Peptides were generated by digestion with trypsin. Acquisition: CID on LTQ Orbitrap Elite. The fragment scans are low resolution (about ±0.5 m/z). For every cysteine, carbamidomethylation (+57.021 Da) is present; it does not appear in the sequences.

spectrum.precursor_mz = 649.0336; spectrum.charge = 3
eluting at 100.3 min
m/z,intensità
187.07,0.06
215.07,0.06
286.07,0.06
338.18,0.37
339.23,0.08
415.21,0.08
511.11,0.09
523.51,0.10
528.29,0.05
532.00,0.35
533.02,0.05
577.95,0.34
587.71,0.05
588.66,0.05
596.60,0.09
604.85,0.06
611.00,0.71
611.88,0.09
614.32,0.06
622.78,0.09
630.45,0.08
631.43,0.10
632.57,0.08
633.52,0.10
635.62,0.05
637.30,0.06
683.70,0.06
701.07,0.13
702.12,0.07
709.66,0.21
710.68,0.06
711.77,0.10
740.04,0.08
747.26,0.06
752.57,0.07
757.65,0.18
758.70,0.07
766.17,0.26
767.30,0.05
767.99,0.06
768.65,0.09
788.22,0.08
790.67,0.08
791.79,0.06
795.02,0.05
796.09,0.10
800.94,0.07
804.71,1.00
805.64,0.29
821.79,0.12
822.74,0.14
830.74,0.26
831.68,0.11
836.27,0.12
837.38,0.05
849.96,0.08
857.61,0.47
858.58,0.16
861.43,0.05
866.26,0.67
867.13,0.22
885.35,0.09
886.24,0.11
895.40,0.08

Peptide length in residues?
Residue count: 16.

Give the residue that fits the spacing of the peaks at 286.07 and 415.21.
Difference 129.14, in line with glutamate (E) (residue mass 129.04).

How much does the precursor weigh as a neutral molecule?
1944.079 Da [(m/z − 1.00728) × 3].

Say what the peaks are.
338.18 y2 +YR; 532.00 y8 2+; 709.66 y11 2+ +LLE; 766.17 y12 2+ +I; 830.74 y13 2+ +E; 866.26 y14 2+ +A; 577.95 y14 3+; 611.00 y15 3+ +V; 215.07 b2 +DV; 286.07 b3 +A; 415.21 b4 +E; 528.29 b5 +I; 740.04 b13 2+; 804.71 b14 2+ +E; 886.24 b15 2+ +Y; 187.07 a2; 596.60 y9 2+ or b11-H2O 2+

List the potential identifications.
DVAEILLEGLRRLEYR (confidence 0.99)

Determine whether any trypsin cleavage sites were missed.
Missed sites: 2, after R11 and R12.

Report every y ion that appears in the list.
y2, y8, y11, y12, y13, y14 and y15.